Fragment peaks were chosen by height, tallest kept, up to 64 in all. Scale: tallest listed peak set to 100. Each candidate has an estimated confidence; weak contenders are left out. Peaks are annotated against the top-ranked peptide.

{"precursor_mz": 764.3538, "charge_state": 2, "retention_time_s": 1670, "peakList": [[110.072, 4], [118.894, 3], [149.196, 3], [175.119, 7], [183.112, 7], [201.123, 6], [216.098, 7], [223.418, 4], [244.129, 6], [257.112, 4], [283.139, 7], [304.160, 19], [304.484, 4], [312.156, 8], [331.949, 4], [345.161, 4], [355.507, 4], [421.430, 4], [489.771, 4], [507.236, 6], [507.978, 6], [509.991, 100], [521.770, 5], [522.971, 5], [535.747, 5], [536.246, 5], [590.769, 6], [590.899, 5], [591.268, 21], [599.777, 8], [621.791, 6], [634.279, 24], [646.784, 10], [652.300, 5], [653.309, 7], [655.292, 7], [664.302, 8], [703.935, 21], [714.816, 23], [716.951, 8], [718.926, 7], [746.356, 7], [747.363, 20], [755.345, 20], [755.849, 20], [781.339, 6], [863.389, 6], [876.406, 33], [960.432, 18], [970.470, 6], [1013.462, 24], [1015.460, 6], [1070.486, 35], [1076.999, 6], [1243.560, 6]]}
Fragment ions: y1 at 175.119 | y2 at 304.160 | y5 at 634.279 | y6 at 747.363 | y7 at 876.406 | y8 at 1013.462 | y8++ at 507.236 | y9 at 1070.486 | y9++ at 535.747 | y10++ at 599.777 | y11++ at 664.302 | y12++ at 714.816 | b2 at 201.123 | b6 at 652.300 | y10-H2O++ at 590.769 | y10-NH3++ at 591.268 | y11-H2O++ at 655.292 | b2-H2O at 183.112 | b3-H2O at 312.156 | precursor-H2O++ at 755.345 | precursor-NH3++ at 755.849 | immonium H at 110.072 | y9++ iso1 at 536.246
Rank 1: VTEQGHELSNEER (99%)
Modified residues: none; Chemical formula: C61H98N20O26; Monoisotopic mass: 1526.6961 Da; Error: -2.0 ppm; Intensity explained: 52%; Backbone bonds with an ion: 10 of 12; Protein's organism: Homo sapiens; Precursor neutral mass: 1526.693 Da

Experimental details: Derived from Homo sapiens. Fragmentation method: HCD.